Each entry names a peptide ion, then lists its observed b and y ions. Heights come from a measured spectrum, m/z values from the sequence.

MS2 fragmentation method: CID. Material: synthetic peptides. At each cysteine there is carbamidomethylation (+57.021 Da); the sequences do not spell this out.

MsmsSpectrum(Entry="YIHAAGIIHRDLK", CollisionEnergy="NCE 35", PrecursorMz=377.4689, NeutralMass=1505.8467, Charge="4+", mass_to_charge=np.array([130.602, 147.113, 188.116, 207.610, 223.466, 243.129, 260.197, 261.161, 266.166, 277.155, 278.648, 298.855, 307.158, 317.863, 326.184, 334.696, 341.542, 363.700, 365.221, 375.224, 378.217, 391.238, 410.907, 414.214, 420.242, 447.780, 448.602, 454.254, 476.290, 485.251, 511.809, 531.325, 547.327, 556.288, 613.309, 615.857, 624.336, 668.384, 672.399, 726.393, 781.468, 839.477, 894.552]), ab=np.array([39, 103, 2, 10, 18, 52, 802, 234, 23, 55, 39, 25, 15, 57, 31, 104, 69, 49, 86, 1, 1, 165, 653, 108, 50, 34, 999, 73, 337, 28, 127, 12, 171, 9, 55, 25, 12, 10, 4, 50, 2, 2, 1]), annotation=["y2++", "y1", "y3++", "b3++", "y5+++", "b4++", "y2", "y6+++", "y4++", "b2", "b5++", "y7+++", "b6++", "y8+++", "b9+++", "y5++", "y9+++", "b7++", "y10+++", "y3", "b10+++", "y6++", "y11+++", "b3", "b8++", "y7++", "y12+++", "b12+++", "y8++", "b4", "y9++", "y4", "y10++", "b5", "b6", "y11++", "b11++", "y5", "y12++", "b7", "y6", "b8", "y7"])

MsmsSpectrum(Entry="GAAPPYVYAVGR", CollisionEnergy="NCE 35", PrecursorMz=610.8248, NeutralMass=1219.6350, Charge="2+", mass_to_charge=np.array([175.119, 200.103, 232.140, 297.156, 331.209, 394.208, 402.246, 414.224, 511.277, 546.795, 557.272, 565.309, 582.314, 656.340, 664.378, 819.404, 827.441, 890.441, 924.494, 989.509, 1021.547, 1046.531, 1092.584]), ab=np.array([1, 6, 12, 10, 7, 2, 7, 1, 999, 143, 11, 32, 5, 31, 7, 9, 2, 6, 32, 21, 68, 1, 4]), annotation=["y1", "b3", "y2", "b4", "y3", "b5", "y4", "y7++", "y9++", "y10++", "b6", "y5", "y11++", "b7", "y6", "b8", "y7", "b9", "y8", "b10", "y9", "b11", "y10"])

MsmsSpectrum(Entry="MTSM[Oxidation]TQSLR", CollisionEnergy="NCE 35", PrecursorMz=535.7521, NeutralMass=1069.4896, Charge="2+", mass_to_charge=np.array([175.119, 233.095, 252.150, 288.203, 320.127, 375.235, 376.192, 419.708, 467.163, 470.232, 503.294, 568.211, 604.341, 696.269, 751.377, 783.301, 838.409, 896.385, 939.456]), ab=np.array([57, 206, 7, 61, 22, 272, 63, 403, 102, 300, 384, 32, 293, 101, 128, 32, 999, 47, 210]), annotation=["y1", "b2", "y4++", "y2", "b3", "y3", "y6++", "y7++", "b4", "y8++", "y4", "b5", "y5", "b6", "y6", "b7", "y7", "b8", "y8"])

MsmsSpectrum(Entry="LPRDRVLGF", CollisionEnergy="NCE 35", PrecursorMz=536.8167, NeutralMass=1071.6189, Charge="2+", mass_to_charge=np.array([166.086, 211.144, 223.108, 319.690, 336.192, 367.245, 369.224, 425.767, 431.748, 454.277, 480.275, 482.272, 591.361, 638.373, 706.388, 737.442, 907.547, 959.542]), ab=np.array([200, 56, 260, 349, 31, 148, 194, 304, 523, 929, 555, 960, 999, 44, 423, 37, 139, 16]), annotation=["y1", "b2", "y2", "b5++", "y3", "b3", "b6++", "b7++", "y7++", "b8++", "y8++", "b4", "y5", "b5", "y6", "b6", "b8", "y8"])

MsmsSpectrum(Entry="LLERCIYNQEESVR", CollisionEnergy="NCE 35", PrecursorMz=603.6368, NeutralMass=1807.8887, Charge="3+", mass_to_charge=np.array([175.119, 181.113, 227.175, 274.187, 310.156, 336.679, 356.218, 361.219, 374.185, 393.221, 431.207, 474.752, 490.262, 512.319, 512.738, 531.774, 569.280, 595.803, 619.305, 649.296, 660.324, 672.350, 724.846, 727.346, 747.363, 768.362, 785.434, 791.868, 817.896, 848.410, 861.406, 948.497, 1024.469, 1062.540, 1137.553, 1190.599, 1319.641]), ab=np.array([25, 1, 101, 50, 12, 24, 31, 217, 76, 141, 222, 231, 655, 169, 169, 372, 21, 231, 710, 23, 462, 62, 145, 125, 333, 50, 351, 999, 17, 116, 399, 280, 138, 90, 2, 17, 1]), annotation=["y1", "y3++", "b2", "y2", "y5++", "b5++", "b3", "y3", "y6++", "b6++", "y7++", "b7++", "y4", "b4", "y8++", "b8++", "y9++", "b9++", "y5", "y10++", "b10++", "b5", "b11++", "y11++", "y6", "b12++", "b6", "y12++", "b13++", "y13++", "y7", "b7", "y8", "b8", "y9", "b9", "b10"])

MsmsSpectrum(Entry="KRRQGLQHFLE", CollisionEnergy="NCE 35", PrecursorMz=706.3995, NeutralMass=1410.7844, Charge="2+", mass_to_charge=np.array([261.145, 285.203, 337.169, 370.238, 408.213, 422.222, 434.267, 441.304, 486.251, 502.797, 545.272, 564.301, 569.363, 576.331, 626.385, 632.873, 642.352, 673.330, 739.469, 786.414, 843.436, 867.527, 971.495, 1004.586, 1127.596, 1151.654, 1264.739, 1283.697]), ab=np.array([28, 107, 3, 13, 24, 5, 24, 55, 55, 136, 219, 10, 76, 237, 28, 513, 999, 38, 33, 8, 43, 67, 25, 8, 152, 7, 12, 11]), annotation=["y2", "b2", "y5++", "b6++", "y3", "y7++", "b7++", "b3", "y8++", "b8++", "y4", "y9++", "b4", "b9++", "b5", "b10++", "y10++", "y5", "b6", "y6", "y7", "b7", "y8", "b8", "y9", "b9", "b10", "y10"])

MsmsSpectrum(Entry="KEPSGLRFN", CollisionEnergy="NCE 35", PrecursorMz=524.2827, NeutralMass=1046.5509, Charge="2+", mass_to_charge=np.array([250.129, 258.145, 275.161, 280.129, 347.188, 355.198, 384.722, 395.714, 436.230, 442.230, 458.256, 460.235, 499.251, 549.314, 606.336, 612.335, 693.368, 768.436, 790.421, 915.505, 919.463]), ab=np.array([6, 56, 9, 39, 33, 15, 14, 188, 85, 44, 66, 45, 30, 14, 55, 14, 44, 12, 999, 23, 177]), annotation=["b5++", "b2", "y4++", "y2", "y6++", "b3", "b7++", "y7++", "y3", "b4", "b8++", "y8++", "b5", "y4", "y5", "b6", "y6", "b7", "y7", "b8", "y8"])

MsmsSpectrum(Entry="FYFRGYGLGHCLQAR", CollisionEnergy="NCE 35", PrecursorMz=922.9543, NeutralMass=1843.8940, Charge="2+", mass_to_charge=np.array([311.139, 374.215, 421.208, 446.211, 458.207, 477.751, 487.299, 506.261, 531.264, 587.793, 599.793, 614.309, 616.304, 647.329, 671.330, 679.809, 694.354, 736.351, 767.888, 784.388, 800.380, 834.393, 835.898, 841.410, 849.420, 891.415, 954.494, 1004.499, 1011.515, 1061.520, 1174.579, 1198.579, 1231.600, 1358.610, 1387.701, 1471.694, 1534.770, 1599.753, 1670.790, 1697.833]), ab=np.array([75, 46, 6, 1, 24, 6, 95, 21, 9, 50, 82, 286, 45, 211, 87, 234, 91, 158, 146, 214, 372, 126, 178, 542, 58, 168, 124, 216, 450, 240, 213, 274, 999, 54, 7, 99, 5, 49, 179, 6]), annotation=["b2", "y3", "y7++", "b7++", "b3", "y8++", "y4", "y9++", "b9++", "y10++", "b10++", "b4", "y11++", "y5", "b5", "b11++", "y12++", "b12++", "y13++", "y6", "b13++", "b6", "b14++", "y7", "y14++", "b7", "y8", "b8", "y9", "b9", "y10", "b10", "y11", "b11", "y12", "b12", "y13", "b13", "b14", "y14"])

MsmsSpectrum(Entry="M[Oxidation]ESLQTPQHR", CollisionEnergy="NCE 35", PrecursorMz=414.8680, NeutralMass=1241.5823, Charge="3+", mass_to_charge=np.array([156.593, 175.119, 220.622, 269.148, 277.085, 312.178, 319.672, 364.117, 383.701, 440.236, 440.243, 477.201, 483.759, 534.743, 537.289, 548.281, 605.260, 638.337, 706.308, 766.395, 931.419]), ab=np.array([3, 78, 8, 509, 152, 72, 402, 77, 237, 203, 203, 48, 999, 35, 534, 303, 140, 96, 35, 22, 1]), annotation=["y2++", "y1", "y3++", "y4++", "b2", "y2", "y5++", "b3", "y6++", "y3", "y7++", "b4", "y8++", "b9++", "y4", "y9++", "b5", "y5", "b6", "y6", "b8"])

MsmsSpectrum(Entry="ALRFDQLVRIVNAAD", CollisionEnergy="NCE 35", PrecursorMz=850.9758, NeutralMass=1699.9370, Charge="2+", mass_to_charge=np.array([276.119, 341.230, 390.162, 422.737, 429.246, 472.272, 488.298, 489.230, 550.322, 602.314, 603.325, 606.864, 607.330, 656.398, 680.865, 713.420, 731.383, 748.938, 758.416, 784.457, 815.457, 844.468, 857.484, 943.536, 970.568, 1098.627, 1099.637, 1212.721, 1213.654, 1311.790, 1360.722, 1425.833, 1567.907]), ab=np.array([3, 70, 11, 4, 4, 15, 21, 13, 142, 15, 999, 39, 39, 124, 27, 193, 60, 140, 154, 967, 55, 13, 40, 102, 76, 716, 304, 3, 55, 7, 110, 4, 1]), annotation=["y3", "b3", "y4", "b7++", "y8++", "b8++", "b4", "y5", "b9++", "y6", "b5", "b10++", "y11++", "b11++", "y12++", "b12++", "b6", "b13++", "y7", "b14++", "y14++", "b7", "y8", "b8", "y9", "y10", "b9", "b10", "y11", "b11", "y12", "b12", "b14"])

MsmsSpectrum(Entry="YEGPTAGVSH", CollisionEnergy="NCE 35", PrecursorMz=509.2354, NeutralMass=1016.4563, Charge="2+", mass_to_charge=np.array([156.077, 235.622, 243.109, 286.145, 293.113, 334.672, 342.177, 350.135, 363.182, 399.199, 427.704, 447.187, 470.236, 548.235, 571.283, 619.272, 668.336, 676.294, 725.358, 775.362, 854.400, 862.394]), ab=np.array([9, 1, 21, 2, 398, 12, 8, 78, 59, 122, 13, 4, 34, 8, 24, 48, 114, 4, 999, 16, 26, 10]), annotation=["y1", "y5++", "y2", "y6++", "b2", "y7++", "y3", "b3", "y8++", "y4", "y9++", "b4", "y5", "b5", "y6", "b6", "y7", "b7", "y8", "b8", "y9", "b9"])

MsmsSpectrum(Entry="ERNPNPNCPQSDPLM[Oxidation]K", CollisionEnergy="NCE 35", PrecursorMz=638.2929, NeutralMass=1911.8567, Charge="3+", mass_to_charge=np.array([204.120, 249.127, 252.646, 286.151, 294.148, 306.148, 310.160, 353.676, 354.675, 400.194, 407.232, 411.696, 417.705, 466.231, 491.712, 497.247, 504.285, 540.238, 546.247, 603.268, 604.267, 611.290, 619.312, 647.783, 651.794, 705.297, 706.344, 708.342, 708.816, 753.823, 757.342, 810.365, 814.364, 822.385, 834.403, 883.883, 892.414, 931.455, 982.416, 1079.469, 1091.486, 1205.529, 1207.527, 1294.559, 1302.582, 1416.625, 1513.677]), ab=np.array([4, 2, 6, 27, 32, 7, 6, 10, 24, 49, 12, 107, 9, 600, 714, 16, 373, 41, 302, 54, 137, 567, 165, 33, 551, 209, 270, 30, 28, 16, 103, 41, 74, 157, 51, 78, 14, 999, 274, 3, 83, 18, 2, 1, 2, 1, 1]), annotation=["y3++", "b4++", "y4++", "b2", "y2", "b5++", "y5++", "y6++", "b6++", "b3", "y3", "b7++", "y7++", "y8++", "b8++", "b4", "y4", "b9++", "y9++", "y10++", "b10++", "b5", "y5", "b11++", "y11++", "b12++", "y6", "b6", "y12++", "b13++", "y13++", "b14++", "y14++", "b7", "y7", "b15++", "y15++", "y8", "b8", "b9", "y9", "y10", "b10", "b11", "y11", "y12", "y13"])

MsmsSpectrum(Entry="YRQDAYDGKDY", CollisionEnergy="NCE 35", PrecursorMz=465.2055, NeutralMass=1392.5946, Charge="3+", mass_to_charge=np.array([182.081, 213.105, 224.619, 241.616, 282.132, 297.108, 299.129, 317.651, 320.172, 380.661, 399.182, 416.180, 425.203, 448.230, 456.696, 482.225, 485.207, 537.722, 549.254, 563.257, 597.251, 606.768, 634.294, 760.315, 797.358, 831.352, 912.385, 946.379, 969.406]), ab=np.array([68, 3, 3, 4, 56, 14, 156, 401, 46, 447, 630, 43, 26, 100, 570, 356, 10, 17, 12, 93, 999, 175, 513, 302, 57, 11, 1, 1, 1]), annotation=["y1", "y3++", "b3++", "y4++", "b4++", "y2", "y5++", "b5++", "b2", "y6++", "b6++", "y7++", "y3", "b3", "b7++", "y4", "b8++", "y9++", "b9++", "b4", "y5", "b10++", "b5", "y6", "b6", "y7", "b7", "y8", "b8"])